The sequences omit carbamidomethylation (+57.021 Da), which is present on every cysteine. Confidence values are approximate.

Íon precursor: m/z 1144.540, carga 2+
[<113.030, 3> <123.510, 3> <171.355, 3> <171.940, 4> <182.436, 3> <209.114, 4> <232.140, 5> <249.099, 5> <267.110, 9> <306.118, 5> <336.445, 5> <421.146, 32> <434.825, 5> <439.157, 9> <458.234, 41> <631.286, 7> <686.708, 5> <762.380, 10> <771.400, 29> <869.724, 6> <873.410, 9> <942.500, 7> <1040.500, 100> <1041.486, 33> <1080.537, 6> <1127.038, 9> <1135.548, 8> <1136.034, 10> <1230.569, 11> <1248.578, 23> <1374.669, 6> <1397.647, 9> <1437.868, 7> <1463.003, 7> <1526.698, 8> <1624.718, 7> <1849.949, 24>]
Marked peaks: 232.14 [y2], 458.23 [y4], 771.40 [y7], 1040.50 [y10], 1397.65 [y13], 1526.70 [y14], 267.11 [b2], 439.16 [b4], 762.38 [b7], 1248.58 [b11], 249.10 [b2-H2O], 306.12 [b3-H2O], 421.15 [b4-H2O], 631.29 [b6-H2O], 873.41 [b8-H2O], 1230.57 [b11-H2O], 1135.55 [precursor-H2O²⁺], 1136.03 [precursor-NH3²⁺]
First choice: EHGDPLIEELN[+0.9840]PGDALEPEGR, good, 90%
PTMs: deamidation on N11
Formula: C97H150N26O38
Calculated mass: 2287.0604 Da

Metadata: The biological source of the sample is Homo sapiens. The peptides result from digestion with trypsin. Fragmentation | HCD.